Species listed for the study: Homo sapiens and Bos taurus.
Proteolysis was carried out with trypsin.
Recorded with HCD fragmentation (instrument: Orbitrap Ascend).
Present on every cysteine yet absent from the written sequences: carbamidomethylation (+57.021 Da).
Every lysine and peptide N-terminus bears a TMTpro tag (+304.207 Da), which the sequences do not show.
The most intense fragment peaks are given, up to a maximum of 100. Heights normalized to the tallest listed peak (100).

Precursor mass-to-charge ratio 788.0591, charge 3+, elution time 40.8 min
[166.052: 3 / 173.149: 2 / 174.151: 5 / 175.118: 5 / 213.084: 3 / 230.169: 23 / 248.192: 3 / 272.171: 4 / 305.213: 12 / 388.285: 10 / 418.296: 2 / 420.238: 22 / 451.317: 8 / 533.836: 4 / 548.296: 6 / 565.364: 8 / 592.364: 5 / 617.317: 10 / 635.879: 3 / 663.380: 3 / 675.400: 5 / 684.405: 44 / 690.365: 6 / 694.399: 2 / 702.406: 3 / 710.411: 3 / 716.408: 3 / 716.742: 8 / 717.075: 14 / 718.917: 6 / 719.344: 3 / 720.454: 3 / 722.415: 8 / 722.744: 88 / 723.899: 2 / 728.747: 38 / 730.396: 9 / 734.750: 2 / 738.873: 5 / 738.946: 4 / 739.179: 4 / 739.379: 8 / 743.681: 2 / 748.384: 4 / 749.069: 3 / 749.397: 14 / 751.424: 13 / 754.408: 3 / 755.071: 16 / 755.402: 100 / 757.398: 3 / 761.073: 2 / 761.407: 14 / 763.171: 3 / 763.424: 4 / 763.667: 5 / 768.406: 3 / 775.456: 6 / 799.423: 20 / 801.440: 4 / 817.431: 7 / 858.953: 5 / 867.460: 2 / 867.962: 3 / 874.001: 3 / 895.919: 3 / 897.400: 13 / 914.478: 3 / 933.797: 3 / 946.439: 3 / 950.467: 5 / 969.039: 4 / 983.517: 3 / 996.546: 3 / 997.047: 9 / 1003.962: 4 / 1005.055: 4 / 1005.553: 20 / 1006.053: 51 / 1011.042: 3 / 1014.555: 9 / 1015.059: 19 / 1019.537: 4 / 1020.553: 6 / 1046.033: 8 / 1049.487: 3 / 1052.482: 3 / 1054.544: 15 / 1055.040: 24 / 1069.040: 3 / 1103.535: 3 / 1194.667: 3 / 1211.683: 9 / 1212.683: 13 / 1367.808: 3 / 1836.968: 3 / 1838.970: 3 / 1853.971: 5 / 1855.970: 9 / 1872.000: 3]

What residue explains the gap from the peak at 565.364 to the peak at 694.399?
Peak-to-peak difference 129.035; matches glutamate (E), residue mass 129.043.

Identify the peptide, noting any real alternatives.
- DQS[+79.9663]LS[+79.9663]PSKGENK: 98%

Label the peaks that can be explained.
451.317 y1, 565.364 y2, 694.399 y3, 751.424 y4, 592.364 y5++, 635.879 y6++, 1367.808 y7, 684.405 y7++, 420.238 b1, 548.296 b2, 675.400 y7-H2O++, 718.917 y8-H3PO4++, 775.456 y9-H3PO4++, 858.953 y10-H3PO4++, 617.317 b3-H3PO4, 730.396 b4-H3PO4, 897.400 b5-H3PO4, 757.398 b8-H3PO4++, 755.402 p-H3PO4+++, 305.213 whole tag